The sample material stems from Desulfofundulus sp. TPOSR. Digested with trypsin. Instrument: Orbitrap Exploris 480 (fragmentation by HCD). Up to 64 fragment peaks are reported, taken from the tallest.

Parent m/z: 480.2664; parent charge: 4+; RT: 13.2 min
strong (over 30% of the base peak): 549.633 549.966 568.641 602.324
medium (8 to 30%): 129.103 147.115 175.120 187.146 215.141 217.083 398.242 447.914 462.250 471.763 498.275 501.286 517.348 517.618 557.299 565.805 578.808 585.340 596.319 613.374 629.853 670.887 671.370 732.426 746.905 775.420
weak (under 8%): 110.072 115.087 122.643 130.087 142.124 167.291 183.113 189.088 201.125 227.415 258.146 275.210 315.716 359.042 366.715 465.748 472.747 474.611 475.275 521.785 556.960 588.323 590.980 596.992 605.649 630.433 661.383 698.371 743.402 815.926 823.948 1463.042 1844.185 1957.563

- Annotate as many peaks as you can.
  m/z 175.120: y1+
m/z 585.340: y5+
m/z 501.286: y8++
m/z 565.805: y9++
m/z 629.853: y10++
m/z 746.905: y12++
m/z 498.275: y12+++
m/z 775.420: y13++
m/z 823.948: y14++
m/z 549.633: y14+++
m/z 568.641: y15+++
m/z 602.324: y16+++
m/z 215.141: b2+
m/z 187.146: a2+
m/z 258.146: int. KE
m/z 110.072: H immonium
m/z 549.966: y14+++ M+1

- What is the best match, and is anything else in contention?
  ITGPGPHKEPYRPELAR (0.99)

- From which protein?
  1,4-alpha-glucan branching enzyme (SAMN02745219_00624, A0A1M6CBA7, Desulfofundulus thermosubterraneus), residues 298 to 314.

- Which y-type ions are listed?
  y1, y5, y8, y9, y10, y12, y13, y14, y15 and y16.

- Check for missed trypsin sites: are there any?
  Missed cleavage count: 1; located after K8.